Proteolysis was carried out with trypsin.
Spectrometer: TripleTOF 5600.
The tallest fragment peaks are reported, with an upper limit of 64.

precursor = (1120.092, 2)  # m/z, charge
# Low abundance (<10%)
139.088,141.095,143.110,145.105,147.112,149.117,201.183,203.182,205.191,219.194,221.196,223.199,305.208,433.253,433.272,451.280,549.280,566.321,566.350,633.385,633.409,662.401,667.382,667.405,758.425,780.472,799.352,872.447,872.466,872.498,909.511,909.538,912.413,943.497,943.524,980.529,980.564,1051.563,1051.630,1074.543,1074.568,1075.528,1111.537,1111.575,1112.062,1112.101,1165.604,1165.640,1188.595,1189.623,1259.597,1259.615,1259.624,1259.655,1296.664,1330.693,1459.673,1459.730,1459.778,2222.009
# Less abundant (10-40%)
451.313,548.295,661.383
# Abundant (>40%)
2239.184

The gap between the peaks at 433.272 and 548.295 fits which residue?
Taking the difference yields 115.023, in agreement with aspartate (D), residue mass 115.027.

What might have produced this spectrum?
(+304.21)-QDLPNAMNAAEITDK(+304.21)
Chance of being right: 0.99

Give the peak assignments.
y1	451.31
y2	566.35
y3	667.38
y4	780.47
y5	909.51
y6	980.56
y8	1165.64
y9	1296.66
b1	433.27
b2	548.30
b3	661.38
b4	758.43
b5	872.47
b6	943.52
b7	1074.54
b8	1188.60
b9	1259.62
b10	1330.69
b11	1459.73
a3	633.39
p-NH3²⁺	1111.58
p	2239.18

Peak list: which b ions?
b1, b2, b3, b4, b5, b6, b7, b8, b9, b10 and b11.

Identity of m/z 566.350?
The peak at m/z 566.350 is y2: the last 2 residues (DK), charge 1+.